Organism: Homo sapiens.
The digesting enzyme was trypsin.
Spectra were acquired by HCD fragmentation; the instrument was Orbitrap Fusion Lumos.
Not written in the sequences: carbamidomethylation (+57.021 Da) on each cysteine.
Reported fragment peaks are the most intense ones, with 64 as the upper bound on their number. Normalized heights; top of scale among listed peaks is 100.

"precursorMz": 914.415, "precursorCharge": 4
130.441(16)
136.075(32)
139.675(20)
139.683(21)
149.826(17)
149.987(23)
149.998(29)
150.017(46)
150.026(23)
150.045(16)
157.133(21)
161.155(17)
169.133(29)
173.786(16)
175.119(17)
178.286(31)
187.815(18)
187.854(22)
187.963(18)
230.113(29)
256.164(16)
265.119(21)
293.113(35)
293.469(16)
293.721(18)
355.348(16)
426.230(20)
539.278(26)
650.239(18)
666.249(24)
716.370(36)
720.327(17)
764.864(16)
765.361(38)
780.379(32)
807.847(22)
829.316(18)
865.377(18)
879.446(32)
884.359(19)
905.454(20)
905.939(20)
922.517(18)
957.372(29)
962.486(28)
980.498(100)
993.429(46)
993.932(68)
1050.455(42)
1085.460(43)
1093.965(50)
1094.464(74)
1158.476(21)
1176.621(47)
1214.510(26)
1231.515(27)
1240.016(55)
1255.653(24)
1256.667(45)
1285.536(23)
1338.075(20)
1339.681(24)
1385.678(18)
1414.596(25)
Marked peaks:
ion	m/z
imm Y	136.075
a2	157.133
y1	175.119
b3	256.164
internal-YE-CO	265.119
internal-YE	293.113
b10^2	539.278
y5	666.249
b7	780.379
y6	829.316
b8	879.446
y7	957.372
b9-H2O	962.486
b9	980.498
y17^2	993.429
y17^2 13C	993.932
y18^2	1050.455
y8	1085.460
y19^2	1093.965
y19^2 13C	1094.464
y20^2	1158.476
b11	1176.621
y9	1214.510
y21-NH3^2	1231.515
y21^2	1240.016
y10	1285.536
y23^2	1338.075
b12	1339.681
y11	1414.596
Top candidate: AIALCHNVTPVYESNGVTDQAEAEKQYEDSCR - 0.99
Matched intensity: 56%; Bonds covered: 18 of 31; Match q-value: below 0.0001; Observed mass: 3653.631 Da; Residues the ladder does not order: A1-A3, L4-N7, G16-A21, E28-C31